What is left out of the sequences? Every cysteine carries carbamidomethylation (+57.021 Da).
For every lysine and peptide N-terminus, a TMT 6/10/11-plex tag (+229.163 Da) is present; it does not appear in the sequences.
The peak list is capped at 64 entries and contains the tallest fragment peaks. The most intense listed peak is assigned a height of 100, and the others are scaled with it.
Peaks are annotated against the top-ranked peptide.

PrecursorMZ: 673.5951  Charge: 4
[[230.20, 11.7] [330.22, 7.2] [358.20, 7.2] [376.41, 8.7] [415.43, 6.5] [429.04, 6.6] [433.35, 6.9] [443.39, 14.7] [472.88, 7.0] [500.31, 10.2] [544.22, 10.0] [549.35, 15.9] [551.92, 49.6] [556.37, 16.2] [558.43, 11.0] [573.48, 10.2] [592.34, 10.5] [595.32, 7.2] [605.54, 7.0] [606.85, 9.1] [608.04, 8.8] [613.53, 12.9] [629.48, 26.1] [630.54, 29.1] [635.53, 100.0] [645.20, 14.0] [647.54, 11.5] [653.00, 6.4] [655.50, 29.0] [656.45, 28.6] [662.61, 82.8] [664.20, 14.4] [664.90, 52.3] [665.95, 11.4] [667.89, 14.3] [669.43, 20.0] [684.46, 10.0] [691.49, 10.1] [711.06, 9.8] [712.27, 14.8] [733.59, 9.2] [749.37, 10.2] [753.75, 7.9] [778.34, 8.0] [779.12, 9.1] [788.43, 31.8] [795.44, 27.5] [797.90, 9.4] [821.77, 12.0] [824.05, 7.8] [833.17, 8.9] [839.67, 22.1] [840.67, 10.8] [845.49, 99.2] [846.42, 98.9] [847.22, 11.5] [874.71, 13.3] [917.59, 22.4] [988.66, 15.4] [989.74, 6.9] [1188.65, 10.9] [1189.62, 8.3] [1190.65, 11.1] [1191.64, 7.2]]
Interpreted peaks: y1 (376.41), y2 (433.35), y4 (691.49), y6^2+ (472.88), y8^2+ (551.92), y13^3+ (635.53), y15^3+ (712.27), y18^3+ (797.90), b2 (358.20), b3 (429.04), b4 (558.43), b6 (788.43), b7 (917.59), b11^2+ (795.44), b13^2+ (874.71), b17^3+ (753.75), a2 (330.22), y10^2+ or a5 (645.20), b15^3+ or y14-18^3+ (667.89), precursor-18^4+ (669.43)
Interpretation: AGAEDDEEKGEGTPREEGK
Assignment confidence: 99%
Runners-up: none
PTMs: only the fixed ones
Precursor error: -3.4 ppm
Share of listed intensity explained: 32%
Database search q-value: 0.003
Protein: Zinc finger CCCH domain-containing protein 18 (ZC3H18, Q86VM9)
Residues: 150-168
Species: Homo sapiens

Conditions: Species of origin: Homo sapiens. The peptides result from digestion with trypsin. Run on Orbitrap Fusion Lumos, fragmented with CID. Low-resolution MS/MS; allow 0.5 m/z on fragment masses.